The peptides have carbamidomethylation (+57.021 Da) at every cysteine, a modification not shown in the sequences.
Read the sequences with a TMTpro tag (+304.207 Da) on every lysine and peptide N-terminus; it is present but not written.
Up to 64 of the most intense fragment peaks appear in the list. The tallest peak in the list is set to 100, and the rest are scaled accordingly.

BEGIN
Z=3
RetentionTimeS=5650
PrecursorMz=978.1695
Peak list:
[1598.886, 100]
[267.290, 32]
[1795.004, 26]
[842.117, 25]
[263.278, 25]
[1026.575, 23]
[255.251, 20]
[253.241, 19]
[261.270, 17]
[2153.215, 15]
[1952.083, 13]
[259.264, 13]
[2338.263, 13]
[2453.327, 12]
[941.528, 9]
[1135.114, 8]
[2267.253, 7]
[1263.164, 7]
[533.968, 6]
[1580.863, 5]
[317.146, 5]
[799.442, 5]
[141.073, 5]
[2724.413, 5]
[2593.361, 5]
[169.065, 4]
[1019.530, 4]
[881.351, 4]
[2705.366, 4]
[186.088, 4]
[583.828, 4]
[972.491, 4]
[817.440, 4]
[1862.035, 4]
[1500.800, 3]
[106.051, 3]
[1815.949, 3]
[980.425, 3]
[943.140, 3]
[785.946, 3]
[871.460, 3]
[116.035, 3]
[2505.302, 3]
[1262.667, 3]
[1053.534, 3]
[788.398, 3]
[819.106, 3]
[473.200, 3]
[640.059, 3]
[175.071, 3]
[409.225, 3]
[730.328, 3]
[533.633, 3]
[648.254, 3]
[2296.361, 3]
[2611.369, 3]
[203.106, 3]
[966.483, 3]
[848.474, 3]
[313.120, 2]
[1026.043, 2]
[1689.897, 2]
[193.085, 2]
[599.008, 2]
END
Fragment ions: y1 106.051, y2-18 175.071, int. AN 186.088, y2 193.085, y7-17 648.254, b6-18 817.440, b11^2 848.474, y9 881.351, b13^2 941.528, precursor-17^3 972.491, y10 980.425, b8-18 1019.530, b15^2 1026.575, b20^2 1262.667, b20^2 iso1 1263.164, b10-18 1580.863, b10 1598.886, b12 1795.004, b16 2153.215, b19 2453.327, b21-18 2593.361, b21 2611.369
ID: VGDSTATTEKPVSAVTDANASESS
Probability: 99%
Formula: C109[13C]14H204N28[15N]4O49
Intensity explained: 45%
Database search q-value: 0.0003
Precursor neutral mass: 2931.487 Da

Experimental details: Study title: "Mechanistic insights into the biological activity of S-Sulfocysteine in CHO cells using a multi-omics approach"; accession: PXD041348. The sample derives from Cricetulus griseus. Experimental condition: run type: fraction series; strain: CHO-K1 GS; material: cells; extract: tryptic peptides, high pH reversed-phase fraction; fraction: fraction 1. The protease here was trypsin. Instrument = timsTOF Pro.